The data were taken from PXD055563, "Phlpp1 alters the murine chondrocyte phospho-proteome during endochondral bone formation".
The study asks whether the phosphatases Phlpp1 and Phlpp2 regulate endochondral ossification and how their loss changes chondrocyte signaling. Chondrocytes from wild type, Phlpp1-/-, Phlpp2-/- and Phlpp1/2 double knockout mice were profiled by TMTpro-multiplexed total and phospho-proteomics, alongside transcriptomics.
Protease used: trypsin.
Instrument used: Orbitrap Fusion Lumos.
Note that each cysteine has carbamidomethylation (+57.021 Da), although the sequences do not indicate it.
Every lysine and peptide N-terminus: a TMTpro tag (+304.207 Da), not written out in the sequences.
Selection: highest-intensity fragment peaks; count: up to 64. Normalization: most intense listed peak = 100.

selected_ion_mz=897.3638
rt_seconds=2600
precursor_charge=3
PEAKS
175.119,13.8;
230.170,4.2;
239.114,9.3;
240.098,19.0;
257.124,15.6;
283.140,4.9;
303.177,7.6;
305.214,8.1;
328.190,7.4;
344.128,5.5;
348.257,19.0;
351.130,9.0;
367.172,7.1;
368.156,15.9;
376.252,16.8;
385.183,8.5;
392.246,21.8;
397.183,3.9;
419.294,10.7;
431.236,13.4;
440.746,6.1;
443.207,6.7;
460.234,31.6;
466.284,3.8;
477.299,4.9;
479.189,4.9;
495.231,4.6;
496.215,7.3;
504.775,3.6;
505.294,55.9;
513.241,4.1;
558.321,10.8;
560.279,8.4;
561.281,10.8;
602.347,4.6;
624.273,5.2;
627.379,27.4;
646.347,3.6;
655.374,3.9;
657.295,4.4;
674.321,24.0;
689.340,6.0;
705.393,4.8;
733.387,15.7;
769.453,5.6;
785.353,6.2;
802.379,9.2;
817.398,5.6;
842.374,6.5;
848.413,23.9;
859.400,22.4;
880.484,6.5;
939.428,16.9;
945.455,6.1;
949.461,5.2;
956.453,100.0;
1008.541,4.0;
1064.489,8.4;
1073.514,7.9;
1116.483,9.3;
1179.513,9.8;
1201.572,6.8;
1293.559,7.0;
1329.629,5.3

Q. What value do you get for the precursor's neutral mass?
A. Subtract 1.00728 from the m/z and multiply the result by 3: 2689.070 Da.

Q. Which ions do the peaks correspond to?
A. 175.119 -> y(1) +R; 303.177 -> y(2) +Q; 431.236 -> y(3) +Q; 560.279 -> y(4) +E; 674.321 -> y(5) +N; 802.379 -> y(6) +Q; 859.400 -> y(7) +G; 956.453 -> y(8) +P; 1116.483 -> y(9) +C; 376.252 -> b(1) +A; 505.294 -> b(2) +E; 602.347 -> b(3) +P; 733.387 -> b(4) +M; 848.413 -> b(5) +D; 949.461 -> b(6) +T; 1064.489 -> b(7) +D; 1179.513 -> b(8) +D; 1293.559 -> b(9) +N; 657.295 -> y(5)-NH3; 785.353 -> y(6)-NH3; 842.374 -> y(7)-NH3; 939.428 -> y(8)-NH3; 348.257 -> a(1); 477.299 -> a(2); 705.393 -> a(4); 257.124 -> internal QQ; 283.140 -> internal PGQ; 344.128 -> internal PMD; 397.183 -> internal PGQN; 305.214 -> tag ion

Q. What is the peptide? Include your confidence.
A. AEPMDTDDNS[+79.9663]NCPGQNEQQR
Match probability: 99%